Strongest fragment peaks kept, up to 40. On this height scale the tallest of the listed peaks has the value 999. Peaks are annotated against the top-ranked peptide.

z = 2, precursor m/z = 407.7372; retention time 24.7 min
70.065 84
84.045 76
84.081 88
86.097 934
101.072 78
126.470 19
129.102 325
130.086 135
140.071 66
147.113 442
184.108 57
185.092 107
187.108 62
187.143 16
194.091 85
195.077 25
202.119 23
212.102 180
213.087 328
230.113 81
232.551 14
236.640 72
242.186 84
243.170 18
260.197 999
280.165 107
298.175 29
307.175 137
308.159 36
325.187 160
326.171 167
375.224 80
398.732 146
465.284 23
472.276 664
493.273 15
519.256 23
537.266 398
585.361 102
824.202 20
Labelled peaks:
70.065 imm(P)
84.045 imm(Q-NH3)
84.081 imm(K-NH3)
86.097 imm(L/I)
101.072 a1
129.102 y1-H2O
130.086 y1-NH3
147.113 y1
202.119 a2
212.102 b2-H2O
213.087 b2-NH3
230.113 b2
236.640 y4++
242.186 y2-H2O
243.170 y2-NH3
260.197 y2
325.187 b3-H2O
326.171 b3-NH3
375.224 y3
398.732 precursor-H2O++
472.276 y4
537.266 b5-H2O
585.361 y5
Candidates, best first:
- QTLPDIK [0.99]
PTMs: none | Molecular formula: C36H63N9O12 | Calculated monoisotopic mass: 813.4596 Da | Precursor error: +0.3 ppm | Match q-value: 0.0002 | From protein: Vacuolar protein sorting-associated protein 1 (SMACR_04485, A0A8S8ZX08) | Protein positions: 323-329 | Taxon: Sordaria macrospora | Measured neutral mass: 813.460 Da | Stretches of unproven order: Q1-T2

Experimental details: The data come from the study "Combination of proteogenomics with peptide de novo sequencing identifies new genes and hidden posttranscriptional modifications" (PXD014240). Material from Sordaria macrospora was analysed. Sample conditions: strain: R19027 (wild type); genotype: wild type; genome: PRJNA391581; material: mycelium; time: 7 days; medium: BMM liquid medium; method: trypsin digestion, pH 8. The enzyme used for digestion was trypsin.